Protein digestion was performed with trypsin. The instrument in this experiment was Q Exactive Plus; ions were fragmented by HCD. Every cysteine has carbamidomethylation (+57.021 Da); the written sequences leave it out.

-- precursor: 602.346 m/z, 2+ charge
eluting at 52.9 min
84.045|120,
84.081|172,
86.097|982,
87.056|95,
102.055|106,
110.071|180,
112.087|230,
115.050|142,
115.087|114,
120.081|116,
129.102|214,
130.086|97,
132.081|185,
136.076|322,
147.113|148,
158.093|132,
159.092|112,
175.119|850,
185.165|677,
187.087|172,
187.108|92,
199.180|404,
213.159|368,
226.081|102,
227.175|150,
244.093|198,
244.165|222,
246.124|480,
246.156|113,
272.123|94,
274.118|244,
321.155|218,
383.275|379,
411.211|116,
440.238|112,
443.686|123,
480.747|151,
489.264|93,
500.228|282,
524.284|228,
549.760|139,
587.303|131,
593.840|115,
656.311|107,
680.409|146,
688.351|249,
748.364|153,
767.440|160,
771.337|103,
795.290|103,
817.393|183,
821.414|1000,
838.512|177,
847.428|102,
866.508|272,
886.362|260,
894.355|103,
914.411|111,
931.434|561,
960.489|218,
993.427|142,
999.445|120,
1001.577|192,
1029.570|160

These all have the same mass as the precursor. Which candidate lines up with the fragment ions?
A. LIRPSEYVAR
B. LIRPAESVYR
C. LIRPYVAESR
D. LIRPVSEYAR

Candidate B: LIRPAESVYR.

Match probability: 99%
Ions assigned:
175.119	y1
524.284	y4
821.414	y7
411.211	y7^2
489.264	y8^2
227.175	b2
383.275	b3
680.409	b6
767.440	b7
866.508	b8
1029.570	b9
158.093	y1-NH3
321.155	y2-NH3
960.489	y8-NH3
480.747	y8-NH3^2
199.180	a2
838.512	a8
1001.577	a9
187.108	int. SV
84.045	E-H2O immonium
86.097	L/I immonium
102.055	E immonium
112.087	R-NH3 immonium
136.076	Y immonium